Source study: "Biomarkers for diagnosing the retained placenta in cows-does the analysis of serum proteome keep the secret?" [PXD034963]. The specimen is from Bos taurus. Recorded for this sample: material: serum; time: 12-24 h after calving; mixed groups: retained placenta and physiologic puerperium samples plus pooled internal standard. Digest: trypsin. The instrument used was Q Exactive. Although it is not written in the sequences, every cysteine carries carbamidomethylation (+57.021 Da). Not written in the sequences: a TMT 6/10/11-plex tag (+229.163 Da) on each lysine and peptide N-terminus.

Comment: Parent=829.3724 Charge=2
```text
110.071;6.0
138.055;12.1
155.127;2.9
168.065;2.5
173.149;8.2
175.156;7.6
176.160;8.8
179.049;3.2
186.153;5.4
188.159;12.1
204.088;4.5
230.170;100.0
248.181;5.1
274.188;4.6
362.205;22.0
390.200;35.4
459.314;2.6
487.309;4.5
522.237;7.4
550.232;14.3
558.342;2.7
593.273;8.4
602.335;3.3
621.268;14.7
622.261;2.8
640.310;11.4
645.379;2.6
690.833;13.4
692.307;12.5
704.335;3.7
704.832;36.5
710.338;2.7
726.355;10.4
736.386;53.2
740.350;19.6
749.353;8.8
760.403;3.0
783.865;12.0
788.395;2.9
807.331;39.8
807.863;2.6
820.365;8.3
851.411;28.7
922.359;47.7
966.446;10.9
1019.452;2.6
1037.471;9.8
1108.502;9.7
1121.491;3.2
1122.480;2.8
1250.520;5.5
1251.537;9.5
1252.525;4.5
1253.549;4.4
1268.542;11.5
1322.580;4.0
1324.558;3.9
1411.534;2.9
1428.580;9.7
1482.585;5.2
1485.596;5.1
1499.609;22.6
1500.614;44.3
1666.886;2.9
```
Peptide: CCAADDKEAC [99%]
Mods: only the fixed ones; Chemical formula: C59[13C]8H110N16[15N]2O24S3; Theoretical neutral mass: 1656.7312 Da; Error: -0.5 ppm; Bond coverage: 9 of 9; Source protein: Albumin (ALB, P02769); Residues: 581-590; Species: Bos taurus; Precursor neutral mass: 1656.730 Da; Residues whose order the peaks leave open: none
Ions assigned:
```text
110.071;6.0 "?"
138.055;12.1 "?"
155.127;2.9 "?"
168.065;2.5 "?"
173.149;8.2 "?"
175.156;7.6 "?"
176.160;8.8 "?"
179.049;3.2 "y1"
186.153;5.4 "?"
188.159;12.1 "?"
204.088;4.5 "?"
230.170;100.0 "intact tag"
248.181;5.1 "?"
274.188;4.6 "?"
362.205;22.0 "a1"
390.200;35.4 "b1"
459.314;2.6 "int(KE-CO)"
487.309;4.5 "int(KE)"
522.237;7.4 "a2"
550.232;14.3 "b2"
558.342;2.7 "int(KEA)"
593.273;8.4 "a3"
602.335;3.3 "int(DKE)"
621.268;14.7 "b3"
622.261;2.8 "?"
640.310;11.4 "b7++"
645.379;2.6 "?"
690.833;13.4 "?"
692.307;12.5 "b4"
704.335;3.7 "?"
704.832;36.5 "b8++"
710.338;2.7 "?"
726.355;10.4 "?"
736.386;53.2 "y4"
740.350;19.6 "b9++"
749.353;8.8 "?"
760.403;3.0 "?"
783.865;12.0 "?"
788.395;2.9 "?"
807.331;39.8 "b5"
807.863;2.6 "?"
820.365;8.3 "precursor-H2O++"
851.411;28.7 "y5"
922.359;47.7 "b6"
966.446;10.9 "y6"
1019.452;2.6 "?"
1037.471;9.8 "y7"
1108.502;9.7 "y8"
1121.491;3.2 "?"
1122.480;2.8 "?"
1250.520;5.5 "?"
1251.537;9.5 "?"
1252.525;4.5 "?"
1253.549;4.4 "?"
1268.542;11.5 "y9"
1322.580;4.0 "?"
1324.558;3.9 "?"
1411.534;2.9 "?"
1428.580;9.7 "?"
1482.585;5.2 "?"
1485.596;5.1 "?"
1499.609;22.6 "?"
1500.614;44.3 "?"
1666.886;2.9 "?"
```